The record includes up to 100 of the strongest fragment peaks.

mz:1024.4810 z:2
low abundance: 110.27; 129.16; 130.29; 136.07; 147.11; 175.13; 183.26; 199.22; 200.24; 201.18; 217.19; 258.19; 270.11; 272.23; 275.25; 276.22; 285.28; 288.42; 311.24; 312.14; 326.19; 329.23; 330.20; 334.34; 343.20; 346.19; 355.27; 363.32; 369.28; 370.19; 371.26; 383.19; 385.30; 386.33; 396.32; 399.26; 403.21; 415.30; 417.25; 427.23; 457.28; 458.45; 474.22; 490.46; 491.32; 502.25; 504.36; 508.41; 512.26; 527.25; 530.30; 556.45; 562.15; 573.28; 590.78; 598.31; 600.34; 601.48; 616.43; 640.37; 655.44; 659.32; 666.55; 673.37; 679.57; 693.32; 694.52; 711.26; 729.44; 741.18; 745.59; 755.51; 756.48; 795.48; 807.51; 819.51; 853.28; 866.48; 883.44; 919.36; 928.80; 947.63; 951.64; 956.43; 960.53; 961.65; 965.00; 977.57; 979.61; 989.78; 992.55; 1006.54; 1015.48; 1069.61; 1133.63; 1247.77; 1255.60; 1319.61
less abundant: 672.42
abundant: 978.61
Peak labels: 147.11 is y(1) +K; 504.36 is y(4) +TQQ; 672.42 is y(6) +PA; 819.51 is y(7) +M[Oxidation]; 947.63 is y(8) +Q; 1133.63 is y(9) +W; 1319.61 is y(10) +W; 795.48 is y(13)++ +AQA; 201.18 is b(2) +LS; 330.20 is b(3) +E; 530.30 is b(5) +EA; 729.44 is b(7) +QA; 258.19 is y(2)-NH3; 385.30 is y(3)-H2O; 386.33 is y(3)-NH3; 655.44 is y(6)-NH3; 183.26 is b(2)-H2O; 312.14 is b(3)-H2O; 502.25 is a(5); 673.37 is y(6) iso1
Best candidate: LSEEAQAWWQM[Oxidation]PATQQK
Probability correct: 99%
Modifications: oxidation on M11; Mass error: +0.3 ppm; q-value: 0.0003

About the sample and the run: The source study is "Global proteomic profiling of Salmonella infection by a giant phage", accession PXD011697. Conditions of this sample: organism: Salmonella enterica serovar Typhimurium; material: cells; medium: M9CA medium with glucose. Peptides were produced with trypsin as the protease. Instrument | Orbitrap Fusion Lumos. Fragment masses are of low resolution, good to about 0.5 m/z.